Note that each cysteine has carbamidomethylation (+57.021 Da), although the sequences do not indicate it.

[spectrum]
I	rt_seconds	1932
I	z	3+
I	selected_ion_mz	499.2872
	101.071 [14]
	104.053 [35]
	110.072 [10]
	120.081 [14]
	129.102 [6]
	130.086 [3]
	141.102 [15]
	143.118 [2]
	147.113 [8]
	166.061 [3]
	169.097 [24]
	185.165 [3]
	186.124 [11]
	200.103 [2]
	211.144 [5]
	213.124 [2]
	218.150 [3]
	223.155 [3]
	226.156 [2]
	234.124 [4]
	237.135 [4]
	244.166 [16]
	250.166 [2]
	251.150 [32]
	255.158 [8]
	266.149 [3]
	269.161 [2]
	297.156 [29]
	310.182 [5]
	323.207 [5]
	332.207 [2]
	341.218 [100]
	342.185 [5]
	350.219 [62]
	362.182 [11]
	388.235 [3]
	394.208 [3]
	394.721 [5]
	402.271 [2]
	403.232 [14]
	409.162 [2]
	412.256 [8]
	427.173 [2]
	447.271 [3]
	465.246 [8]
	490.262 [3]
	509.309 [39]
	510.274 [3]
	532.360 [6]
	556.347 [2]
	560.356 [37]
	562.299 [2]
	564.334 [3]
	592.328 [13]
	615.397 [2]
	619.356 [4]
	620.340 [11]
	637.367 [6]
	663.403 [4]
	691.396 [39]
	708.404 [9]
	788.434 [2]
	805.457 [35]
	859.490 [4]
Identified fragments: immonium Q = 101.07; immonium M = 104.05; immonium H = 110.07; y1-18 = 129.10; y1-17 = 130.09; int PA-28 = 141.10; y1 = 147.11; int PA = 169.10; int AQ = 200.10; int PL = 211.14; a2 = 223.16; y2-18 = 226.16; int HV = 237.14; y2 = 244.17; b2 = 251.15; y5^2+ = 255.16; int PAP = 266.15; int PAQ = 297.16; y3-18 = 323.21; b3-18 = 332.21; y3 = 341.22; int PLM = 342.19; b3 = 350.22; int PAQP = 394.21; y8^2+ = 403.23; y4 = 412.26; b4 = 447.27; int PAQPA = 465.25; y5 = 509.31; int PLMPA = 510.27; a5 = 532.36; b5 = 560.36; int PAQPAP = 562.30; y6-17 = 620.34; y6 = 637.37; a6 = 663.40; b6 = 691.40; y7 = 708.40; y8 = 805.46; b8 = 859.49
Shortlist:
1) LHVPLMPAQPAPPK (almost certain)
Modifications: none | Formula: C70H114N18O16S | Precursor error: +1.1 ppm | Intensity explained: 85% | Taxon: Homo sapiens | Neutral mass: 1494.840 Da | Order taken from the database: L1-H2

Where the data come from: Organism(s): Homo sapiens. Sample details: material: blood plasma. Proteins were cut into peptides with trypsin. Fragmentation type: HCD.